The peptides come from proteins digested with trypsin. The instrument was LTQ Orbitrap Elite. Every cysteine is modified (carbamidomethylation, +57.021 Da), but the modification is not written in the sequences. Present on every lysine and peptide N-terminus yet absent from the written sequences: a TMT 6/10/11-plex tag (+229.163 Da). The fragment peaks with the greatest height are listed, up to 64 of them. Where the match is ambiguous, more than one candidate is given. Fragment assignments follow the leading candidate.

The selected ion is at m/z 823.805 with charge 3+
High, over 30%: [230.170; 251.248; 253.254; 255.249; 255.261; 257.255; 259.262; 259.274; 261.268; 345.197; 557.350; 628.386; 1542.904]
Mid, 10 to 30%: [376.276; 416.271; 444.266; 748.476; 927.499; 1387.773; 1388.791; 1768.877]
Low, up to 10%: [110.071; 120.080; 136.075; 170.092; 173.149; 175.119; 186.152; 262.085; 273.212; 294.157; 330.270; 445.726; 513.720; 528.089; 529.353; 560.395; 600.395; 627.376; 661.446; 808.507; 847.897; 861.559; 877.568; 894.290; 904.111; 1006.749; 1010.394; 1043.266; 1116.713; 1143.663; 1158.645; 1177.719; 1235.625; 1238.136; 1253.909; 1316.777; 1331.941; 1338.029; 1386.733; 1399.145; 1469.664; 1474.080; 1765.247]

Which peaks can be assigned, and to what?
y1 = 376.276, y3 = 560.395, y4 = 661.446, y5 = 748.476, y6 = 861.559, y12 = 1542.904, b1 = 345.197, b2 = 444.266, b3 = 557.350, b4 = 628.386, b7 = 927.499, a2 = 416.271, a3 = 529.353, a4 = 600.395, tag ion = 230.170

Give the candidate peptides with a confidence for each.
DVLAPSDGPREELISTAIK
Assignment confidence: 99%

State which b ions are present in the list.
b1, b2, b3, b4 and b7.